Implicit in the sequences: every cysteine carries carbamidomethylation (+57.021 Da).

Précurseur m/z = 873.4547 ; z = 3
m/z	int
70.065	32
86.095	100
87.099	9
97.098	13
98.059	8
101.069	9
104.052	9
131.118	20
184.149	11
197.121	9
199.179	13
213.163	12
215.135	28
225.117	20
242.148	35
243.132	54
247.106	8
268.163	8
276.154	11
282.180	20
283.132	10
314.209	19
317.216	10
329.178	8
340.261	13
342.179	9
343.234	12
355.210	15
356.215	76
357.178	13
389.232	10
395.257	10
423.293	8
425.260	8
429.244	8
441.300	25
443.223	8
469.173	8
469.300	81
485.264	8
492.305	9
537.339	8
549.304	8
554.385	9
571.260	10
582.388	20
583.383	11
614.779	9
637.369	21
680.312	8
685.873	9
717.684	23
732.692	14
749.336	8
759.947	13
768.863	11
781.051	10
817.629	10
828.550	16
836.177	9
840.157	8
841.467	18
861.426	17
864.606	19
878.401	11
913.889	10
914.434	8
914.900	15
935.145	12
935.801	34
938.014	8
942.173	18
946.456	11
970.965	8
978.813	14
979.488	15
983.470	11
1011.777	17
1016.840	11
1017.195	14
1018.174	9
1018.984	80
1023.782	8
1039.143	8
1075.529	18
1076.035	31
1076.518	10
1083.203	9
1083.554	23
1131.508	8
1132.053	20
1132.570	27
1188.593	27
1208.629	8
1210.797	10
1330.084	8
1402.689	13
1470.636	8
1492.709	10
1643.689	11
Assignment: IELLLPIAIGDYTDFFSSMHHAK (90%)
Modified residues: none; Monoisotopic mass: 2617.3250 Da; Explained intensity: 44%; Source protein: Fumarylacetoacetase (L484_013629, W9QM42); Neutral mass: 2617.342 Da; Order not shown by the fragments: I1-E2, P6-A8, I9-D11, Y12-H20, H21-K23
Fragment ions: P immonium (70.07), L/I immonium (86.10), L/I immonium+i (87.10), M immonium (104.05), a2 (215.14), int(AIG) (242.15), b2 (243.13), int(PIA) (282.18), int(LLL) (340.26), y3 (355.21), b3 (356.22), int(AIGD) (357.18), b4 (469.30), b5 (582.39), y15(2+) (878.40), y18(2+) (1018.98), y19(2+) (1075.53), y19(2+)+i (1076.04), y20(2+) (1132.05), b20(2+) (1132.57), y21(2+) (1188.59), y12 (1470.64)

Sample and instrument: The sample analysed here came from Morus alba. The sample: material: suspension culture cells; extract: total protein, phenol extraction, tryptic digest. Enzyme: trypsin. Instrument and fragmentation method: 6550 iFunnel Q-TOF LC/MS, CID.